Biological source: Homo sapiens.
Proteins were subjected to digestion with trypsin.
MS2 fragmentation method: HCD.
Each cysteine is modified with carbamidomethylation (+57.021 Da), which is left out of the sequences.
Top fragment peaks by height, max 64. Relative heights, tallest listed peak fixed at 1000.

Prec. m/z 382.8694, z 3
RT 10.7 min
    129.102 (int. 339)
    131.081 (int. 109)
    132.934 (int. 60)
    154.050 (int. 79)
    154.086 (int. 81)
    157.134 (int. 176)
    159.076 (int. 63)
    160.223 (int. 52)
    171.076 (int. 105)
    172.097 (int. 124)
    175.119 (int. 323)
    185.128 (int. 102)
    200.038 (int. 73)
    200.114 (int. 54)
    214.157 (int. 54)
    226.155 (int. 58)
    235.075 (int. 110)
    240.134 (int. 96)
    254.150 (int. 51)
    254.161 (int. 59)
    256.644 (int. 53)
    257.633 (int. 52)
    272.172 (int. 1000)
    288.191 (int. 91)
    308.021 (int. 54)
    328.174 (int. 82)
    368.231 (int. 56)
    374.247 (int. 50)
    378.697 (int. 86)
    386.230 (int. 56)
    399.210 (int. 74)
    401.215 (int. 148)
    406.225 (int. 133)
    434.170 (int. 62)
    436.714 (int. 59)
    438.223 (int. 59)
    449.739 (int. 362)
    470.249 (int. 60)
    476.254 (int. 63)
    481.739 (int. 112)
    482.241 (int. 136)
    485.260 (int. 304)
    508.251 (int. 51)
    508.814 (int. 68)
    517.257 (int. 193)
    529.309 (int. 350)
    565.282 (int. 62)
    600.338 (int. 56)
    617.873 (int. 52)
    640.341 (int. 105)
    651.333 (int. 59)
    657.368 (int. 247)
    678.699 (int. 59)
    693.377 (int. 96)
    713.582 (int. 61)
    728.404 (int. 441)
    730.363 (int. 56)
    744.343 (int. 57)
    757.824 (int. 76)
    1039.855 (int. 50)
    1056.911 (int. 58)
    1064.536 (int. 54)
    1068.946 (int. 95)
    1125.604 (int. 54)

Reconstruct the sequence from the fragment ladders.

The precursor has m/z 382.8694 and charge 3+, which gives a neutral mass of 1145.586 Da.

y ions in order from the C-terminus, measured from water plus a proton (19.018):
y1 175.119: +156.101 = R
y2 272.172: +97.053 = P
y3 401.215: +129.043 = E
y4 529.309: +128.094 = K
y5 657.368: +128.059 = Q
y6 728.404: +71.036 = A
Beyond the last y ion, up to the whole peptide (MH+): 418.19 = a gap of unknown composition

So far the sequence reads <418.19>AQKEPR, with masses in place of the unread parts.

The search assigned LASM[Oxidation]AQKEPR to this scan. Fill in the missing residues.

418.19 Da is LASM[Oxidation], whose residues add up to 418.189.
The peptide's calculated mass is 1145.586 Da.

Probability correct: 99%
Ion assignments:
y(1) +R	175.119
y(2) +P	272.172
y(3) +E	401.215
y(4) +K	529.309
y(5) +Q	657.368
y(6) +A	728.404
y(8)^2+ +SM[Oxidation]	481.739
y(9)^2+ +A	517.257
b(2) +LA	185.128
b(8)^2+	438.223
y(2)-H2O	254.161
y(4)-NH3^2+	256.644
y(5)-NH3	640.341
y(8)-CH4SO^2+	449.739
y(9)-CH4SO^2+	485.260
y(9)-H2O^2+	508.251
b(3)-H2O	254.150
a(2)	157.134
internal AS-CO	131.081
internal AS	159.076
internal SM[Oxidation]	235.075
internal SM[Oxidation]AQ	434.170
y(8)^2+ isotope	482.241